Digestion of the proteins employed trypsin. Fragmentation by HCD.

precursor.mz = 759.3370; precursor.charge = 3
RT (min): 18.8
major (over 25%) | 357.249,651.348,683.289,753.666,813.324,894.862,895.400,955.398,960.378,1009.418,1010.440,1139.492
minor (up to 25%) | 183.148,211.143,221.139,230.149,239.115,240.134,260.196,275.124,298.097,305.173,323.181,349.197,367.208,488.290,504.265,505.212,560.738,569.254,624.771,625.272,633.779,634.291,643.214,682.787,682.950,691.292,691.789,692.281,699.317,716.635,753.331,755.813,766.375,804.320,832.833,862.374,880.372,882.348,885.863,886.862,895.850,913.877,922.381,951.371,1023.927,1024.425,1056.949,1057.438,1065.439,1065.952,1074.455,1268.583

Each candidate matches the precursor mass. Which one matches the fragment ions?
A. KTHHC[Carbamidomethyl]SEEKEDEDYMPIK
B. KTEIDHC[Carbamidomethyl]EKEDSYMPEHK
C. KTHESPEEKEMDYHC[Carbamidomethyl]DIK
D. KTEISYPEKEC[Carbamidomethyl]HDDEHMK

A, that is, KTHHC[Carbamidomethyl]SEEKEDEDYMPIK.

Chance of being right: 0.99
Peak annotations: y3 at 357.249 | y8 at 1010.440 | b15^2+ at 960.378 | y9 at 1139.492 | precursor-NH3^3+ at 753.666 | b14^2+ at 894.862 | y5 at 651.348 | y16^3+ isotope at 683.289 | b8 at 1009.418 | b13^2+ at 813.324 | y15^2+ at 955.398 | y16^2+ isotope at 1024.425 | PI-CO internal at 183.148 | y16^3+ at 682.950 | y14^2+ at 886.862 | y17^3+ at 716.635 | y17-NH3^2+ at 1065.952 | y10^2+ at 634.291 | b9^2+ at 569.254 | b11^2+ isotope at 691.789 | b7 at 880.372 | y16^2+ at 1023.927 | b10^2+ at 633.779 | precursor-H2O^3+ at 753.331 | b11^2+ at 691.292 | b3 at 367.208 | y17^2+ at 1074.455 | PI internal at 211.143 | b4 at 504.265 | y6 at 766.375 | b15-H2O^2+ at 951.371 | b10-NH3^2+ at 625.272 | y2 at 260.196 | y4 at 488.290 | b2 at 230.149 | HH internal at 275.124 | b8^2+ at 505.212 | b10-H2O^2+ at 624.771 | b17^2+ at 1065.439 | b12^2+ at 755.813 | b7-H2O at 862.374 | TH internal at 239.115 | b13-H2O^2+ at 804.320 | HC[Carbamidomethyl] internal at 298.097 | b11-NH3^2+ at 682.787 | b9-NH3^2+ at 560.738 | b14-H2O^2+ at 885.863 | b3-H2O at 349.197 | b17-NH3^2+ at 1056.949